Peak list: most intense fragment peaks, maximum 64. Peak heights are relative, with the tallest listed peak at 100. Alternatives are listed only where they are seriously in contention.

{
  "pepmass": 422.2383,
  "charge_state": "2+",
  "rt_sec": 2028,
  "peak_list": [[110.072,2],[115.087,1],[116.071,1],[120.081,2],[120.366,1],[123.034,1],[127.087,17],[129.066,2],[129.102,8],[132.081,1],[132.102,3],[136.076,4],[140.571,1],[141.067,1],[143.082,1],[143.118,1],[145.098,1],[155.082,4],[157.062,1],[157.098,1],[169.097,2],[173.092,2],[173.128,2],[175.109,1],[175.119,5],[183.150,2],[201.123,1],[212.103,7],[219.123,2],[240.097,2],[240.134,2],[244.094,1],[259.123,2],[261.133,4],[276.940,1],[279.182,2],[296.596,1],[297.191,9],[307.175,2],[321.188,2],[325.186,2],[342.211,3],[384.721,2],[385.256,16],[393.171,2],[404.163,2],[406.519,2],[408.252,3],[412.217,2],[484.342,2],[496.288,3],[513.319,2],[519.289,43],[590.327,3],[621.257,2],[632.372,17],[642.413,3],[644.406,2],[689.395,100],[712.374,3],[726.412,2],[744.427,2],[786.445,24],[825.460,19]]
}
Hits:
#1 GPGLSRTGV, confident, 99%
PTMs: none
Elemental formula: C35H62N12O12
Theoretical neutral mass: 842.4610 Da
Backbone bonds with an ion: 6 of 8
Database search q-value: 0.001
Source protein: Filamin-A (FLNA, P21333)
Residues: 879-887
Protein's organism: Homo sapiens
Observed mass: 842.462 Da
Assigned peaks: a2 (127.087), b2 (155.082), y2-H2O (157.098), internal LS-CO (173.128), y2 (175.109), internal LS (201.123), b3 (212.103), a4 (297.191), b4-H2O (307.175), b4 (325.186), y8-H2O^2 (384.721), b5 (412.217), y5 (519.289), y6 (632.372), y7 (689.395), y8 (786.445)

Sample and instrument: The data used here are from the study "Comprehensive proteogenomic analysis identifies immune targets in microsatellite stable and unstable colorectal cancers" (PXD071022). This sample is of Homo sapiens origin. The sample: material: primary tumor tissue (colon); clinical group: colorectal adenocarcinoma; extract: HLA class I peptides (W6/32 immunoprecipitation). The peptides were not produced by a protease digestion step. Run on Orbitrap Ascend.